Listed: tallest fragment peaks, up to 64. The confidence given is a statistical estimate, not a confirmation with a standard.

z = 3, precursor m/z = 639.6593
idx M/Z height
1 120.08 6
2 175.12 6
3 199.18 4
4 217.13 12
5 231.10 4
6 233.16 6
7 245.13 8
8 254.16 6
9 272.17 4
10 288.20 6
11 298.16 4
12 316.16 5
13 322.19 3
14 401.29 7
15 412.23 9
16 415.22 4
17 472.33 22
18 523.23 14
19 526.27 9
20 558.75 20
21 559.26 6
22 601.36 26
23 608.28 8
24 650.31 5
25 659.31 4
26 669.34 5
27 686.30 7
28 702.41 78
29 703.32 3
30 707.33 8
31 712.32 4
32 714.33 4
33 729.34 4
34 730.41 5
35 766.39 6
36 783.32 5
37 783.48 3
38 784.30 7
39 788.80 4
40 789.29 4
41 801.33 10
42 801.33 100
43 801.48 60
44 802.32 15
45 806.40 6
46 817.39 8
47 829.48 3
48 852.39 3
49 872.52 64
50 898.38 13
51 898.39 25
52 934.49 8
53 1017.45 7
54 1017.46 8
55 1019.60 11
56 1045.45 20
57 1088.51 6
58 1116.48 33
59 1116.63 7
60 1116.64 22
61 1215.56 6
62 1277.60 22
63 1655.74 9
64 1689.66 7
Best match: RPSANC[+57.0215]DPFAVTEALIR - 99%
Mods: carbamidomethylation on C6 | Mass error: -0.7 ppm | Bonds covered: 14 of 16 | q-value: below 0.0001 | Observed mass: 1915.956 Da | Order not shown by the fragments: R1-P2, S3-A4
Explained peaks:
y6 702.41
y8 872.52
y7 801.48
b10 1116.48
y5 601.36
y10 1116.64
y4 472.33
b10^2+ 558.75
b9 1045.45
b9^2+ 523.23
b8 898.38
y9 1019.60
b7 801.33
b4 412.23
b5 526.27
b11^2+ 608.28
a9 1017.46
b6 686.30
b7-NH3 784.30
y3 401.29
y1 175.12
b2 254.16
b11 1215.56
y2 288.20
imm. F 120.08
b7-H2O 783.32
int(PFA) 316.16
b13-H2O^2+ 714.33
int(TE) 231.10
y7-H2O 783.48

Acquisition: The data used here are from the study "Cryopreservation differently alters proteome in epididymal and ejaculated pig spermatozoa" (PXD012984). Derived from Sus scrofa domesticus. The study compares the proteome of fresh and frozen-thawed boar spermatozoa taken from the cauda epididymis and from the ejaculate of the same boars, which differ in how well they survive freezing. Four sperm sources (fresh and frozen-thawed, epididymal and ejaculated) were quantified by SWATH with three technical replicates each. Sample conditions: material: spermatozoa. Enzyme used for proteolysis: trypsin. The instrument in this experiment was TripleTOF 5600.